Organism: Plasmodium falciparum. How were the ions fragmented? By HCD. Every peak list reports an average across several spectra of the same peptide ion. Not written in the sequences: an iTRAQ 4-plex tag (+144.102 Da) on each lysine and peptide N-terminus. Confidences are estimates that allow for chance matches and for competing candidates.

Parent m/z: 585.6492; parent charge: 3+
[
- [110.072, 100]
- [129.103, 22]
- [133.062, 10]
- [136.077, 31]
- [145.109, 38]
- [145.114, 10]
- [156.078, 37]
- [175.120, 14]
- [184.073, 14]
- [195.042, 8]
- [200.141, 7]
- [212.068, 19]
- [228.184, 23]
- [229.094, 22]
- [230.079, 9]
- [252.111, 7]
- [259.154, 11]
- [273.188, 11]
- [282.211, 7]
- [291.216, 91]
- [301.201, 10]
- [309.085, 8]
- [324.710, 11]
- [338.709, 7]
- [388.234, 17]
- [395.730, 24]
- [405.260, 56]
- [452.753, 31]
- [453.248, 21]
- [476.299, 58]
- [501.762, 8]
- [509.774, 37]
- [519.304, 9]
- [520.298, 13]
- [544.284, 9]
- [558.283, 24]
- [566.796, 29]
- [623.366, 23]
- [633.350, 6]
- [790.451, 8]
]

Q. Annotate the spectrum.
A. 145.11 is intact tag, 229.09 is int NN, 273.19 is b(2)(2+), 291.22 is y(1), 338.71 is b(3)(2+), 388.23 is y(2)-17, 395.73 is b(4)(2+), 405.26 is y(2), 452.75 is b(5)(2+), 453.25 is b(5)(2+) M+1, 476.30 is y(3), 509.77 is b(6)(2+), 558.28 is b(7)-17(2+), 566.80 is b(7)(2+), 623.37 is y(4), 790.45 is b(4)

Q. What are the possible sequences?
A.
  KQMNNNNFANK: secure

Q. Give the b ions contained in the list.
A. b2, b3, b4, b5, b6 and b7.

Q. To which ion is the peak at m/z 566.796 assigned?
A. The ion at m/z 566.796 is b(7)(2+), corresponding to the first 7 residues (KQMNNNN), charge 2+.